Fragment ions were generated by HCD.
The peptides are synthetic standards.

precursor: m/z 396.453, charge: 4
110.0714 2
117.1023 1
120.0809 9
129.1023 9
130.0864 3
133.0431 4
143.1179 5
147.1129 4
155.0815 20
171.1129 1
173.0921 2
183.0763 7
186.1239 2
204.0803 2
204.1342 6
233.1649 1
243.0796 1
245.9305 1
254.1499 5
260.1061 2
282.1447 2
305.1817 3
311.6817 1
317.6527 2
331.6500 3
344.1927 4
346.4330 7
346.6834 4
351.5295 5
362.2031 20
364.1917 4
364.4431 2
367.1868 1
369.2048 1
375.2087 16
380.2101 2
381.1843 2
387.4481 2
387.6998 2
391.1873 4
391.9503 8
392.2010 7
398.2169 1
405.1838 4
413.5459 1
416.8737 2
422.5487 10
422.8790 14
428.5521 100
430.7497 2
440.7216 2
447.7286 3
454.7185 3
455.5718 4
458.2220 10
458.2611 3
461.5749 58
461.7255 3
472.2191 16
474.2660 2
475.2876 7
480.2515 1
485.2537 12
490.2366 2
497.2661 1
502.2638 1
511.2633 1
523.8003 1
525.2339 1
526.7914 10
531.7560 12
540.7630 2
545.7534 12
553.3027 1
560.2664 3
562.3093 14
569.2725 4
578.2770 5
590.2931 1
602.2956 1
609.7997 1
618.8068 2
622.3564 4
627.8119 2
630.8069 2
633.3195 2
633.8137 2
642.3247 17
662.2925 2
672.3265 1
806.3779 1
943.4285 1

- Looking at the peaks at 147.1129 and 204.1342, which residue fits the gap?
  A difference of 57.0213 is observed; it matches glycine (G), residue mass 57.0215.

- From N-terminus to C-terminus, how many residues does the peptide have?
  14 residues.

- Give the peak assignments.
  147.1129 = y1 +K, 204.1342 = y2 +G, 305.1817 = y3 +T, 362.2031 = y4 +G, 475.2876 = y5 +L, 622.3564 = y6 +F, 311.6817 = y6++, 380.2101 = y7++ +H, 458.2611 = y8++ +R, 526.7914 = y9++ +H, 351.5295 = y9+++, 562.3093 = y10++ +A, 375.2087 = y10+++, 642.3247 = y11++ +C[+57.0215], 428.5521 = y11+++, 461.5749 = y12+++ +V, 346.4330 = y12++++, 485.2537 = y13+++ +A, 364.1917 = y13++++, 129.1023 = y1-H2O, 130.0864 = y1-NH3, 186.1239 = y2-H2O, 344.1927 = y4-H2O, 553.3027 = y10-H2O++, 633.3195 = y11-H2O++, 633.8137 = y11-NH3++, 183.0763 = b2-H2O, 282.1447 = b3-H2O, 806.3779 = b7-H2O, 943.4285 = b8-H2O, 472.2191 = b8-H2O++, 545.7534 = b9-H2O++, 602.2956 = b10-H2O++, 630.8069 = b11-H2O++, 173.0921 = a2, 391.9503 = precursor-H2O++++, 143.1179 = int(AV-CO), 171.1129 = int(AV), 260.1061 = int(VC[+57.0215]), 398.2169 = int(HFL), 502.2638 = int(AHRH), 525.2339 = int(C[+57.0215]AHR), 110.0714 = imm. H, 120.0809 = imm. F, 133.0431 = imm. C(cam), 346.6834 = y12++++ 13C, 364.4431 = y13++++ 13C, 392.2010 = precursor-H2O++++ 13C

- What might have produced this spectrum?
  1) EAVC[+57.0215]AHRHFLGTGK: confident, 99%